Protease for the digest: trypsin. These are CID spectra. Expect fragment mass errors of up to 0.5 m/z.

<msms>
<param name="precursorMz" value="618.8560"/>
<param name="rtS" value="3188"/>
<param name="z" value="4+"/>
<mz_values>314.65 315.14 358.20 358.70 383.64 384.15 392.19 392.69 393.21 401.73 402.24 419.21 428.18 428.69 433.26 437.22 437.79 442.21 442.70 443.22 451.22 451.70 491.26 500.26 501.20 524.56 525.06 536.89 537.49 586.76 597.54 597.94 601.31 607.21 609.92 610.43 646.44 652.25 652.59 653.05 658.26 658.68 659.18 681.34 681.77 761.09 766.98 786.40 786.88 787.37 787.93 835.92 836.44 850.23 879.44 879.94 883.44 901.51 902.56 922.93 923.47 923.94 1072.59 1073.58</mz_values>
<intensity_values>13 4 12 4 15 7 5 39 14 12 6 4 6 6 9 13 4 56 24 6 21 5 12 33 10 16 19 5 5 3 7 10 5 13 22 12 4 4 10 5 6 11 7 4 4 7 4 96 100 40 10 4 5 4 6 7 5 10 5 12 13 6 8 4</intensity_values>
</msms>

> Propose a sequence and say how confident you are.
[TMTpro]-SVHSSVPLLNSK[TMTpro]DPIDR 99%

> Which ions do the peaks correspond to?
314.65 (b(3)++), 358.20 (b(4)++), 392.19 (b(1)), 401.73 (b(5)++), 451.22 (b(6)++), 491.26 (b(2)), 500.26 (y(4)), 501.20 (y(4) M+1), 610.43 (b(3)-H2O), 658.68 (b(13)+++), 681.34 (y(9)++), 786.88 (y(11)++), 835.92 (y(12)++), 879.44 (y(13)++), 883.44 (b(6)-H2O), 901.51 (b(6)), 902.56 (b(6) M+1), 923.47 (y(14)++)

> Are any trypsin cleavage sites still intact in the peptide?
Uncut after K12; total 1.